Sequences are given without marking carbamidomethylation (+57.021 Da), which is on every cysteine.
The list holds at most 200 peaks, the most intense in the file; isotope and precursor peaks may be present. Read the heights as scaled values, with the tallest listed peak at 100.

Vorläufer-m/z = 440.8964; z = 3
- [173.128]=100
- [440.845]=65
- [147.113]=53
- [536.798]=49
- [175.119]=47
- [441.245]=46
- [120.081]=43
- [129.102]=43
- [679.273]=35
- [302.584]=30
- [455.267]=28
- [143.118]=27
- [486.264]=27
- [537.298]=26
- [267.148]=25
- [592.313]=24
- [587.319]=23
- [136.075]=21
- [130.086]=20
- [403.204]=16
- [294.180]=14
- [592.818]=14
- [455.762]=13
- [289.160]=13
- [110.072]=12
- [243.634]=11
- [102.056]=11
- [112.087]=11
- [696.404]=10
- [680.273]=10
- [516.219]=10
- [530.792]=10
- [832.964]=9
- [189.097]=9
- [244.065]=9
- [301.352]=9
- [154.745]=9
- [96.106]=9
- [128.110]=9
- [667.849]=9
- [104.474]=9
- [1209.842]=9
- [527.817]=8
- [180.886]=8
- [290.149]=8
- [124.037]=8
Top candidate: M(ox)TYGRPLPVDR
Posterior probability: 0.99
Chemical formula: C57H93N17O17S | Monoisotopic mass: 1319.6656 Da | Precursor error: +1.3 ppm | Matched intensity: 26% | Backbone bonds with an ion: 7 of 10 | Protein: Proteasome subunit alpha type (ASPBRDRAFT_132236, A0A1L9UC06) | Taxon: Aspergillus brasiliensis | Precursor neutral mass: 1319.667 Da | Stretches of unproven order: G4-R5, P6-L7, P8-V9
Ion assignments: y1+ (175.119), y2+ (290.149), y4+ (486.264), y4++ (243.634), y6+ (696.404), y8++ (455.267), y9++ (536.798), y10++ (587.319), Imm-R-NH3 (112.087), Imm-Y (136.075), y9++ isotope (537.298)

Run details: The specimen is from Aspergillus brasiliensis CBS 101740. Digestion enzyme: trypsin. Recorded on Q Exactive HF.